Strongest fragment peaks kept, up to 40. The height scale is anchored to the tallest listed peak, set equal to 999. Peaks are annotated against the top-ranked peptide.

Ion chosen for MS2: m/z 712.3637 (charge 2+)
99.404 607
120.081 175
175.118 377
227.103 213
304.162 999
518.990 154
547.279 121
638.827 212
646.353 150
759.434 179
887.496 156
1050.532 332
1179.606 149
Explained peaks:
175.118  y1 +R
304.162  y2 +E
547.279  y4 +KD
646.353  y5 +V
759.434  y6 +L
887.496  y7 +Q
1179.606  y9 +EY
638.827  y10++ +P
227.103  int(PE)
120.081  immonium F
Assignment: FPEYQLVKDER
Assignment confidence: almost certain, 99%
Modifications: none | Formula: C65H98N16O20 | Calculated monoisotopic mass: 1422.7143 Da | Precursor mass error: -1.0 ppm | Share of listed intensity explained: 71% | Backbone bonds with an ion: 8 of 10 | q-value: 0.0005 | Protein: Hypoxia up-regulated protein 1 (hyou1.L, A0A1L8FLI2)

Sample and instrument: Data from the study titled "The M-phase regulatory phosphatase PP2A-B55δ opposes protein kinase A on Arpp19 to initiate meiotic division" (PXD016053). Taxonomy: Xenopus laevis. Proteolysis: trypsin. The mass spectrometer used for acquisition was Q Exactive Plus.